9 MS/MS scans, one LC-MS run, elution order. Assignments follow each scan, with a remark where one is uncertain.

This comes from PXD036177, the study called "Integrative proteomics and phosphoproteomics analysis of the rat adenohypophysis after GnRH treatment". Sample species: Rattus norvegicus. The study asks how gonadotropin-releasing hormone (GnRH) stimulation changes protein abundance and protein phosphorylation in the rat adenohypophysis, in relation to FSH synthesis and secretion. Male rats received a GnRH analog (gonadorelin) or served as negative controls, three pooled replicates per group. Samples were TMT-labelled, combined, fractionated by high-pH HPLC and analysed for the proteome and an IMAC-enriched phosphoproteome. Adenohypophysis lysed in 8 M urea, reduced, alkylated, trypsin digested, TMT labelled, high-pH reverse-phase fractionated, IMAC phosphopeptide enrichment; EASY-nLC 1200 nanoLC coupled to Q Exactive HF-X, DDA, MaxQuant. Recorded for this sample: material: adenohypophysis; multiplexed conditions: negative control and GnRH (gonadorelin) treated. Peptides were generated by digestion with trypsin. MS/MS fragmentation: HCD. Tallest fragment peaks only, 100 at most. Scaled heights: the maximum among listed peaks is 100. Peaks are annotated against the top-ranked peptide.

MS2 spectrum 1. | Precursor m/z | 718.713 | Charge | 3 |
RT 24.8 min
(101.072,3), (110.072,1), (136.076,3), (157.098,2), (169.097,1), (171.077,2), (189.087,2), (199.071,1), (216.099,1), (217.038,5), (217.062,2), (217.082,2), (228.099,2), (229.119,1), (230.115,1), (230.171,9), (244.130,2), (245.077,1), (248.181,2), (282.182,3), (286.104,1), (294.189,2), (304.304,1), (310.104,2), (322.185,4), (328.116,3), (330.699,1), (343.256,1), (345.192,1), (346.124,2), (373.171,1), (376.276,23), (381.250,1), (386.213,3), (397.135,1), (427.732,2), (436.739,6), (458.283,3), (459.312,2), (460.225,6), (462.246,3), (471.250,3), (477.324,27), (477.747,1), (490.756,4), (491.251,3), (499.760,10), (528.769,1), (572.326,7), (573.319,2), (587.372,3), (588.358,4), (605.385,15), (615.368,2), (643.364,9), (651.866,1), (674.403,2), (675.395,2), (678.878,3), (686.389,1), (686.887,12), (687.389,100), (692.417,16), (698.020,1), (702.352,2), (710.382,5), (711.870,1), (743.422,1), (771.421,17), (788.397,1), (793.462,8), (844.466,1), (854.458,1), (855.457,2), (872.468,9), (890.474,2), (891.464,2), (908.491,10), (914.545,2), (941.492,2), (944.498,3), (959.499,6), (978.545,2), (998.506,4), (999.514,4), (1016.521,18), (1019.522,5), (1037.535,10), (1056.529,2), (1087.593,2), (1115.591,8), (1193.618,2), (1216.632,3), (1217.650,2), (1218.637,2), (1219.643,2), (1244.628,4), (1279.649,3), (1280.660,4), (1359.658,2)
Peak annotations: 376.276 (y1 +K[+229.1629]) | 477.324 (y2 +T) | 605.385 (y3 +Q) | 692.417 (y4 +S) | 793.462 (y5 +T) | 908.491 (y6 +D) | 1037.535 (y7 +E) | 1193.618 (y9 +GV) | 1280.660 (y10 +S) | 343.256 (b1 +[+229.1629]-L) | 458.283 (b2 +D) | 572.326 (b3 +N) | 643.364 (b4 +A) | 771.421 (b5 +Q) | 872.468 (b6 +T) | 959.499 (b7 +S) | 1016.521 (b8 +G) | 1115.591 (b9 +V) | 1244.628 (b10 +E) | 1359.658 (b11 +D) | 459.312 (y2-18) | 587.372 (y3-18) | 588.358 (y3-17) | 294.189 (y3-18(2+)) | 674.403 (y4-18) | 675.395 (y4-17) | 890.474 (y6-18) | 891.464 (y6-17) | 1019.522 (y7-18) | 854.458 (b6-18) | 941.492 (b7-18) | 998.506 (b8-18) | 615.368 (a4) | 743.422 (a5) | 1087.593 (a9) | 1216.632 (a10) | 157.098 (int. GV) | 171.077 (int. TS-18) | 189.087 (int. TS) | 199.071 (int. DT-18) | 216.099 (int. SQ) | 217.082 (int. DT) | 229.119 (int. VE) | 230.115 (int. QT) | 244.130 (int. SGV) | 245.077 (int. ED) | 328.116 (int. EDT-18) | 346.124 (int. EDT) | 373.171 (int. SGVE) | 101.072 (Imm-Q) | 230.171 (whole tag) | 855.457 (b6-18 iso1) | 999.514 (b8-18 iso1)
Candidate: [+229.1629]-LDNAQTSGVEDTSQTK[+229.1629] with an M+2 precursor
Certainty: 99%
PTMs: a TMT 6/10/11-plex tag on the N-terminus and a TMT 6/10/11-plex tag on K16
Formula: C83[13C]8H152N22[15N]2O35
Explained intensity: 55%
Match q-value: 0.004
Observed mass: 2153.117 Da (M+2 peak)

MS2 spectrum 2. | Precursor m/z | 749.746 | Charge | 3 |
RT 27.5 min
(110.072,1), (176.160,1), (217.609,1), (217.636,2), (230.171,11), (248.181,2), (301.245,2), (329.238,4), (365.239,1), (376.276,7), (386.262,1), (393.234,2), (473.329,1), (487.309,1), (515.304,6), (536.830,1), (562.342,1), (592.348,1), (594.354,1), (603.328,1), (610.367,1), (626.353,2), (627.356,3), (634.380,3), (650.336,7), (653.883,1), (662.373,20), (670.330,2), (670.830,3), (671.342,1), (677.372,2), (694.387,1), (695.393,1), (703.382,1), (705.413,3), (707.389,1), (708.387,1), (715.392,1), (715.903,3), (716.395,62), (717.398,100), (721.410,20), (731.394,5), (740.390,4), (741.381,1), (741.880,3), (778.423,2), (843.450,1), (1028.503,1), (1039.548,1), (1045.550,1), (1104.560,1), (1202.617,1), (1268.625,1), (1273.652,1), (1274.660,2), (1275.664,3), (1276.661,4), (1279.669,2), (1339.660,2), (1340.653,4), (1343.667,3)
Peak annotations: 376.276 (y1 +K[+229.1629]) | 562.342 (y3 +AN[+0.9840]) | 677.372 (y4 +D) | 778.423 (y5 +T) | 1028.503 (y7 +SY) | 536.830 (b7(2+)) | 610.367 (b8(2+) +F) | 653.883 (b9(2+) +S) | 843.450 (b12(2+) +YTD) | 230.171 (whole tag)
Candidate: [+229.1629]-K[+229.1629]TGQAAGFSYTDAN[+0.9840]K[+229.1629]
Certainty: 75%
Next best: another sequence or form (25%)
Observed mass: 2246.216 Da

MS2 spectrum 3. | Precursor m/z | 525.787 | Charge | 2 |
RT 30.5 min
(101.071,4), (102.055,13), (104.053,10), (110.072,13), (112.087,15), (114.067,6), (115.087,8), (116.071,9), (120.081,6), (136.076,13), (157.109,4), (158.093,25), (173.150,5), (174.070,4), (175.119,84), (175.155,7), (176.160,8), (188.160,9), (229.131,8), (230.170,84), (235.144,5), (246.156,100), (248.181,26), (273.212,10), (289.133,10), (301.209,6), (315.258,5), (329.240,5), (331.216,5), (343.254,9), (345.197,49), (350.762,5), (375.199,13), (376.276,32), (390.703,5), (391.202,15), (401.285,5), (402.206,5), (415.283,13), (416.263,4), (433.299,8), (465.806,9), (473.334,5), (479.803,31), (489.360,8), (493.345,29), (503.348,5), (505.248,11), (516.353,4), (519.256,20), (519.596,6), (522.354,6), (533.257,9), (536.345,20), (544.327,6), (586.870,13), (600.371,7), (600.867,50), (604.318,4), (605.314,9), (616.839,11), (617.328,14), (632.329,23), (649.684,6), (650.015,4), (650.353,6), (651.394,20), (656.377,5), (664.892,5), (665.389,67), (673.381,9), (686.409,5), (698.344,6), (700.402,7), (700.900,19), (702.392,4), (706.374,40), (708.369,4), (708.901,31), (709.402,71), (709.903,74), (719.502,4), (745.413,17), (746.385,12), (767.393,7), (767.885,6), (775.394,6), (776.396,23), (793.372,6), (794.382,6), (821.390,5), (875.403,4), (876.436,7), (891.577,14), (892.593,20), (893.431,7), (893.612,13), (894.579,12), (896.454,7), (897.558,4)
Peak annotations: 175.119 (y1 +R) | 706.374 (y6) | 345.197 (b1 +[+229.1629]-N[+0.9840]) | 533.257 (b3 +GM) | 632.329 (b4 +V) | 745.413 (b5 +I) | 157.109 (y1-18) | 158.093 (y1-17) | 289.133 (y2-17) | 104.053 (Imm-M) | 112.087 (Imm-R-17) | 230.170 (whole tag)
Candidate: [+229.1629]-N[+0.9840]GMVIMR
Certainty: 95%
PTMs: a TMT 6/10/11-plex tag on the N-terminus and deamidation on N1
Formula: C41[13C]4H80N11[15N]O12S2
Explained intensity: 24%
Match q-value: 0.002
Observed mass: 1049.559 Da

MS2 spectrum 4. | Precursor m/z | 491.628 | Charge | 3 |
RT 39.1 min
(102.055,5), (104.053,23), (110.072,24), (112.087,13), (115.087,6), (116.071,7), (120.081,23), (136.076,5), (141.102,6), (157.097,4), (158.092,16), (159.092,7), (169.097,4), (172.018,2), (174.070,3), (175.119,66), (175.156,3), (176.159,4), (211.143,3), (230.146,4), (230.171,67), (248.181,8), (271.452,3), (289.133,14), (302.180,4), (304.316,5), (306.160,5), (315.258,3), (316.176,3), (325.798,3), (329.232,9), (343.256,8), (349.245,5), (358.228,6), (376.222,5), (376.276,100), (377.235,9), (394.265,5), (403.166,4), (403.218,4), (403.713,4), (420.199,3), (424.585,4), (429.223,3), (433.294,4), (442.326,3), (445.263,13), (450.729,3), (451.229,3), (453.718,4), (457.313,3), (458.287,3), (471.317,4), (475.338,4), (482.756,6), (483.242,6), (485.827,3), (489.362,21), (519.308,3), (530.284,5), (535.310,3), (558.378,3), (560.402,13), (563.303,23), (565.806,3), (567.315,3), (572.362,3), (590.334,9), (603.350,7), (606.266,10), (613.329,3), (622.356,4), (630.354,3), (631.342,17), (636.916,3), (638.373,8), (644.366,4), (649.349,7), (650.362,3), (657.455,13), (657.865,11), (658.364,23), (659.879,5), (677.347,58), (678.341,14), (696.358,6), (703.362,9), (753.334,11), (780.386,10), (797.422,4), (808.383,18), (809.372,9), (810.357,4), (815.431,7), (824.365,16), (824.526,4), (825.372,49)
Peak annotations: 376.276 (y1 +K[+229.1629]) | 489.362 (y2 +L) | 560.402 (y3 +A) | 657.455 (y4 +P) | 329.232 (y4(2+)) | 358.228 (b1 +[+229.1629]-Q) | 445.263 (b2 +S) | 631.342 (b3 +W) | 815.431 (b5 +PS) | 613.329 (b3-18) | 797.422 (b5-18) | 603.350 (a3) | 159.092 (Imm-W) | 230.171 (whole tag)
Candidate: [+229.1629]-QSWPSPALK[+229.1629] with an M+1 precursor
Certainty: 99%
PTMs: a TMT 6/10/11-plex tag on the N-terminus and a TMT 6/10/11-plex tag on K9
Formula: C63[13C]8H112N14[15N]2O17
Explained intensity: 29%
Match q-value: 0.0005
Observed mass: 1471.862 Da (M+1 peak)

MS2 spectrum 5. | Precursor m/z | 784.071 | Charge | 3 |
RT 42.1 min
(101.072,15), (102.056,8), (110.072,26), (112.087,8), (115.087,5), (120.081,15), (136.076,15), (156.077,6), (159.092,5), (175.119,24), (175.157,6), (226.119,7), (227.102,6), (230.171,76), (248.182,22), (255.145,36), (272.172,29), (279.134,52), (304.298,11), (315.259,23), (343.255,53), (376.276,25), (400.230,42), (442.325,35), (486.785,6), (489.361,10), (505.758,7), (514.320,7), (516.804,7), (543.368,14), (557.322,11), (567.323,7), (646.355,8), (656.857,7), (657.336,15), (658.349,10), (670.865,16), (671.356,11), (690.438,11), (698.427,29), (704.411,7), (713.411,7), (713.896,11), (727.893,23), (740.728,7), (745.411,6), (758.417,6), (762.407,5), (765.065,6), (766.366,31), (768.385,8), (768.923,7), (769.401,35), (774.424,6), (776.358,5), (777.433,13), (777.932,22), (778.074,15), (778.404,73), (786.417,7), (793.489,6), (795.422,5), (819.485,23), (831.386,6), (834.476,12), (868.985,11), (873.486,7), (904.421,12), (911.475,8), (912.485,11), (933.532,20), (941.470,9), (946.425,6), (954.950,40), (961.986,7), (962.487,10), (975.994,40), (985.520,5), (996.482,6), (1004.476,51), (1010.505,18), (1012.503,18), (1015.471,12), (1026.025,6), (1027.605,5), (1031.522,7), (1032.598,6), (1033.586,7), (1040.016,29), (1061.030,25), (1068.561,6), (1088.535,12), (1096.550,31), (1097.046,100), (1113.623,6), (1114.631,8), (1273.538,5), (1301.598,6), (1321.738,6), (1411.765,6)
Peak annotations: none made
Candidate: no confident match
Observed mass: 2349.191 Da

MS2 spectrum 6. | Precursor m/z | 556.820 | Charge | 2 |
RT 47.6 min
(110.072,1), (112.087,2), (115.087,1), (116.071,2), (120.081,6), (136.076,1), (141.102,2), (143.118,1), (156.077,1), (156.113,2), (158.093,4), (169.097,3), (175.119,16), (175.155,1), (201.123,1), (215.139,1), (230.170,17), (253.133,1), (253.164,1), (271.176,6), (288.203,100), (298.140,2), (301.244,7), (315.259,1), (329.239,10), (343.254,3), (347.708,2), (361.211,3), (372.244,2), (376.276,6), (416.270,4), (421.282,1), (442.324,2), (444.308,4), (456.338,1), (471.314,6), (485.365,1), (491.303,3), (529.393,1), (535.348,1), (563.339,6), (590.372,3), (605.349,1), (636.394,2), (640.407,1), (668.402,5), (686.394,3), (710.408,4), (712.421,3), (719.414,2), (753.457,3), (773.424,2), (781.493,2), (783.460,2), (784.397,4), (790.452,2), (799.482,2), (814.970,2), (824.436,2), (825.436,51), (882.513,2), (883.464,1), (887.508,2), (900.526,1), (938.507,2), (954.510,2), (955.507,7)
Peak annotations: 175.119 (y1 +R) | 288.203 (y2 +L) | 784.397 (y6) | 329.239 (b1 +[+229.1629]-V) | 416.270 (b2 +S) | 563.339 (b3 +F) | 710.408 (b4 +F) | 825.436 (b5 +D) | 158.093 (y1-17) | 271.176 (y2-17) | 301.244 (a1) | 535.348 (a3) | 112.087 (Imm-R-17) | 120.081 (Imm-F) | 230.170 (whole tag)
Candidate: [+229.1629]-VSFFDLR
Certainty: 98%
PTMs: a TMT 6/10/11-plex tag on the N-terminus
Formula: C50[13C]4H82N11[15N]O13
Explained intensity: 68%
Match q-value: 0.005
Observed mass: 1111.625 Da

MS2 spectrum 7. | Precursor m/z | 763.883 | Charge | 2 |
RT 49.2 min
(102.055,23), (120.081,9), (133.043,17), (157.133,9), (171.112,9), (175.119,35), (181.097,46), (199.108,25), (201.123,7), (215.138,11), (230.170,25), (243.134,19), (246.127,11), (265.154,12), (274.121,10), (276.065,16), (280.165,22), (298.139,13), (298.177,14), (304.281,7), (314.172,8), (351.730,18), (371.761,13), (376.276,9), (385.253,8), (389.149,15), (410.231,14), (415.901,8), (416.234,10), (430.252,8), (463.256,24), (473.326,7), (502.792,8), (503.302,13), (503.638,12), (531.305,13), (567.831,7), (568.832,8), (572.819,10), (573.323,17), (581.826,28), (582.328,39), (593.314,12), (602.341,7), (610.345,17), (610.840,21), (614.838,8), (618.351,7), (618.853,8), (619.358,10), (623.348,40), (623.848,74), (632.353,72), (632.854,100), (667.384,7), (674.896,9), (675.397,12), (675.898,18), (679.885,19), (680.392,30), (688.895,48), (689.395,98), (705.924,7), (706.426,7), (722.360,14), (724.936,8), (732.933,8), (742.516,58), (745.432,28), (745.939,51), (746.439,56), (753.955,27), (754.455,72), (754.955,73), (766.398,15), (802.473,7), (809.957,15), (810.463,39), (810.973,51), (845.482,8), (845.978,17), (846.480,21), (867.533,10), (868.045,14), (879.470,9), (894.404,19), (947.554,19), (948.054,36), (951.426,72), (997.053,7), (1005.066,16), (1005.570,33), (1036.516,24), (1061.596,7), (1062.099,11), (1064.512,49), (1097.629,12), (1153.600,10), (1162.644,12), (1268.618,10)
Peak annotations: 265.154 (y2 +VF) | 463.256 (y4 +PT) | 430.252 (b2 +[+229.1629]-AE) | 593.314 (b3 +Y) | 722.360 (b4 +E) | 894.404 (b6 +GD) | 951.426 (b7 +G) | 1064.512 (b8 +I) | 1036.516 (a8) | 102.055 (Imm-E) | 120.081 (Imm-F) | 230.170 (whole tag)
Candidate: [+229.1629]-AEYEGDGIPTVF
Certainty: 80%
Next best: another sequence or form (20%)
Observed mass: 1525.751 Da

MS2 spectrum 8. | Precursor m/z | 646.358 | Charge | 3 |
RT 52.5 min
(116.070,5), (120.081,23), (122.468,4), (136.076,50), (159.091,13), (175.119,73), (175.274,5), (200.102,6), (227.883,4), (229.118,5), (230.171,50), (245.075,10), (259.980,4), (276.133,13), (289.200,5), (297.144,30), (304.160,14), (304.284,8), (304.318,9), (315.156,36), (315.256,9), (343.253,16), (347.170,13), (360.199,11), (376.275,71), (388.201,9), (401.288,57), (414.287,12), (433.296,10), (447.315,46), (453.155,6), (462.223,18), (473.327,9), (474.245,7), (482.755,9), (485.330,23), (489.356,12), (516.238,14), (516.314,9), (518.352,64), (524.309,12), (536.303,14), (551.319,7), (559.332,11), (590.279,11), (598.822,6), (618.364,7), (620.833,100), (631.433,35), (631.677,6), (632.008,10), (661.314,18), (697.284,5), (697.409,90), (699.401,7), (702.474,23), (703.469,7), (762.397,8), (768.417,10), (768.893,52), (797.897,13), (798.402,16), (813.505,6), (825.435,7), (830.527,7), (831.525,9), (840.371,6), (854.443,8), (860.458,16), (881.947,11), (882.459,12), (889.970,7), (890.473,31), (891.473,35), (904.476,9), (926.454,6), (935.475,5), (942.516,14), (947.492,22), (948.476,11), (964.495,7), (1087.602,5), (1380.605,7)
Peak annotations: 175.119 (y1 +R) | 401.288 (y3 +IL) | 516.314 (y4 +D) | 964.495 (y8) | 482.755 (y8(2+)) | 620.833 (y10(2+) +YI) | 762.397 (y13(2+) +APD) | 797.897 (y14(2+) +A) | 343.253 (b1 +[+229.1629]-I) | 414.287 (b2 +A) | 485.330 (b3 +A) | 697.409 (b5 +PD) | 860.458 (b6 +Y) | 947.492 (y8-17) | 474.245 (y8-17(2+)) | 315.256 (a1) | 136.076 (Imm-Y) | 230.171 (whole tag) | 798.402 (y14(2+) iso1)
Candidate: [+229.1629]-IAAPDYIPTVEDILR plus a sodium ion in place of a proton (+21.982 Da), site not determined
Certainty: 90%
Observed mass: 1936.052 Da

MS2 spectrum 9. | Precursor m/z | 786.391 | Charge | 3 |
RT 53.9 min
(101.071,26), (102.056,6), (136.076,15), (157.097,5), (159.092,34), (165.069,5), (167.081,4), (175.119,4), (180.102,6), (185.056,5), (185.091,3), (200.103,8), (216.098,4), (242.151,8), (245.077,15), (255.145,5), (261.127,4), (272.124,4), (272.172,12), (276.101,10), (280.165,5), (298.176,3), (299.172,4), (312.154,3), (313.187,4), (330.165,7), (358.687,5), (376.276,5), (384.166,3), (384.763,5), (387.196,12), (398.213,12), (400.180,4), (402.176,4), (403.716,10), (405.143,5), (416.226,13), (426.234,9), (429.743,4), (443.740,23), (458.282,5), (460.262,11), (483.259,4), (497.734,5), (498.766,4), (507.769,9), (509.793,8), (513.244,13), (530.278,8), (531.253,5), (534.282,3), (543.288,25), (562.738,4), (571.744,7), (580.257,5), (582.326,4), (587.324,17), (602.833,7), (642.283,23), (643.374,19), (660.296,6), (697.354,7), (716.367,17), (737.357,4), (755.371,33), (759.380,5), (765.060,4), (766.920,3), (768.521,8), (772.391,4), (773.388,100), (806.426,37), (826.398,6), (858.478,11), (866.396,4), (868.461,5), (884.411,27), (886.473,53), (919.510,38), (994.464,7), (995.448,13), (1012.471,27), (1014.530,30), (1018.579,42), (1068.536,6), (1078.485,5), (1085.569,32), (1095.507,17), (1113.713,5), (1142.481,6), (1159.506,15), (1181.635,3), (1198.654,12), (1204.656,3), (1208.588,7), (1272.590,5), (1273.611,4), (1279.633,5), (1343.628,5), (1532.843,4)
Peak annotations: 175.119 (y1 +R) | 272.172 (y2 +P) | 416.226 (y4 +GS) | 513.244 (y5 +D[-18.0106]) | 642.283 (y6 +E) | 755.371 (y7 +L) | 884.411 (y8 +E) | 1012.471 (y9 +Q) | 1159.506 (y10 +M[+15.9949]) | 580.257 (y10(2+)) | 1272.590 (y11 +L) | 1343.628 (y12 +A) | 458.282 (b2 +[+229.1629]-DL) | 587.324 (b3 +E) | 716.367 (b4 +E) | 773.388 (b5 +G) | 886.473 (b6 +I) | 1014.530 (b7 +Q) | 1085.569 (b8 +A) | 1198.654 (b9 +L) | 255.145 (y2-17) | 398.213 (y4-18) | 200.103 (y4-17(2+)) | 737.357 (y7-18) | 866.396 (y8-18) | 994.464 (y9-18) | 995.448 (y9-17) | 497.734 (y9-18(2+)) | 1095.507 (y10-64) | 1142.481 (y10-17) | 571.744 (y10-17(2+)) | 1208.588 (y11-64) | 1279.633 (y12-64) | 868.461 (b6-18) | 1068.536 (b8-17) | 1181.635 (b9-17) | 858.478 (a6) | 765.060 (prec-64(3+)) | 157.097 (int. SP-28) | 167.081 (int. SP-18) | 185.091 (int. SP) | 242.151 (int. IQ) | 261.127 (int. LM[+15.9949]) | 276.101 (int. M[+15.9949]Q) | 299.172 (int. GIQ) | 313.187 (int. IQA) | 405.143 (int. M[+15.9949]QE) | 101.071 (Imm-Q) | 102.056 (Imm-E)
Candidate: [+229.1629]-DLEEGIQALM[+15.9949]QELED[-18.0106]GSPR
Certainty: 50%
Next best: [+229.1629]-DLEEGIQALM[+15.9949]QELE[-18.0106]DGSPR (25%); [+229.1629]-DLEEGIQALM[+15.9949]QELEDGS[-18.0106]PR (10%); another sequence or form (15%)
The site of the modification is ambiguous.
Observed mass: 2356.151 Da